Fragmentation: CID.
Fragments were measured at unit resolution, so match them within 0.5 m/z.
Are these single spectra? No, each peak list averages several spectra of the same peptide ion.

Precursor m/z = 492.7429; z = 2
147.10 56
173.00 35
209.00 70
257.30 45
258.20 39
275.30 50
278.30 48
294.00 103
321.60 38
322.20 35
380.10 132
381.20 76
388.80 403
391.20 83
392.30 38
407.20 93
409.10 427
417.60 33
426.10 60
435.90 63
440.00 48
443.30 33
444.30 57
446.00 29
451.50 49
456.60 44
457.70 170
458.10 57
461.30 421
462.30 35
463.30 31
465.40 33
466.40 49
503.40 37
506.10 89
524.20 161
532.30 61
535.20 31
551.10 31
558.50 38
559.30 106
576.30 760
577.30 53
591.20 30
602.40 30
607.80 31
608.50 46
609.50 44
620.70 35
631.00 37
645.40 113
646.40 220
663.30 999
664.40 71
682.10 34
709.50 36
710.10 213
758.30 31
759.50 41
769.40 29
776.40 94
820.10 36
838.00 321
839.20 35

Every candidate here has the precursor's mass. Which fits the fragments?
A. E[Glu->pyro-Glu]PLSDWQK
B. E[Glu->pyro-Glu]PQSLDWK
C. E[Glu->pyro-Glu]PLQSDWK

A, sequence E[Glu->pyro-Glu]PLSDWQK. Match counts for b and y ions: 13 for A, 5 for B and 8 for C.

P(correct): 99%
Labelled peaks: y1 (147.10); b2 (209.00); y2 (275.30); a3 (294.00); b3 (322.20); y6(2+) (388.80); b4-H2O (391.20); b4 (409.10); y3-H2O (443.30); y3 (461.30); y3 isotope (462.30); b5-H2O (506.10); b5 (524.20); y4-NH3 (559.30); y4 (576.30); y4 isotope (577.30); y5-H2O (645.40); y5-NH3 (646.40); y5 (663.30); y5 isotope (664.40); b6 (710.10); y6-H2O (758.30); y6 (776.40)